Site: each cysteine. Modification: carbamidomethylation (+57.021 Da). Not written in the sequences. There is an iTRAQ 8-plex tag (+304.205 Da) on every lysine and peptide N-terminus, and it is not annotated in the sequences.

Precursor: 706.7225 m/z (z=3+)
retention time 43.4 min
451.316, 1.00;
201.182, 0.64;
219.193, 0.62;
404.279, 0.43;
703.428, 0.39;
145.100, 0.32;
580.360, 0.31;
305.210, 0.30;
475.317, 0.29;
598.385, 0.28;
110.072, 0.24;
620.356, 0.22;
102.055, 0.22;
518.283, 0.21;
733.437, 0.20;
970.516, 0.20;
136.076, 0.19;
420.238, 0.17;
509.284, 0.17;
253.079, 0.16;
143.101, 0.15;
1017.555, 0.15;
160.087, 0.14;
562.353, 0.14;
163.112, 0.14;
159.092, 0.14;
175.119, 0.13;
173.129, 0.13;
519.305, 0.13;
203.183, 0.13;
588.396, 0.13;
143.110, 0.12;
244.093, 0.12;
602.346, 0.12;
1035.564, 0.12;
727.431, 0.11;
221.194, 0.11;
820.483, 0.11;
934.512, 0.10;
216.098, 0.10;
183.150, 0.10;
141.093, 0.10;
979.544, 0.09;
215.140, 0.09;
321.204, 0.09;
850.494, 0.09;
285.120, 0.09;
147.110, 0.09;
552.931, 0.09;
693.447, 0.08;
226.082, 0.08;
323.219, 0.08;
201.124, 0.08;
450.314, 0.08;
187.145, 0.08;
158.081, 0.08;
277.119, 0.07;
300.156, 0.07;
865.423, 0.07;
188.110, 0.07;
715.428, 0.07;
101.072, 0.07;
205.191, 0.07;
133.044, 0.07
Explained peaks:
* 451.316 = y1 +K
* 598.385 = y2 +F
* 727.431 = y3 +E
* 970.516 = y5 +NE
* 420.238 = b1 +D
* 519.305 = b2 +V
* 620.356 = b3 +T
* 733.437 = b4 +I
* 820.483 = b5 +S
* 934.512 = b6 +N
* 1035.564 = b7 +T
* 602.346 = b3-H2O
* 715.428 = b4-H2O
* 1017.555 = b7-H2O
* 102.055 = Imm-E
* 305.210 = tag ion
Putative peptide: DVTISNTINEEFK
Assignment confidence: confident, 99%
Modified residues: only the fixed ones
Molecular formula: C79[13C]14H152N22[15N]2O31
Share of listed intensity explained: 32%
Bond coverage: 11 of 12
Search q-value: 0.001
Source protein: Putative cullin-3 (C7M84_014918, A0A3R7QGY1)
Location: 74-86
Residues whose order the peaks leave open: N9-E10

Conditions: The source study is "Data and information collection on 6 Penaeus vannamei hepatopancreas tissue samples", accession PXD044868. Sample from Penaeus vannamei. Sample details: material: hepatopancreas; treatment: white spot syndrome virus infection; time: 12 h post infection. Protease for the digest: trypsin. Spectra from Q Exactive HF.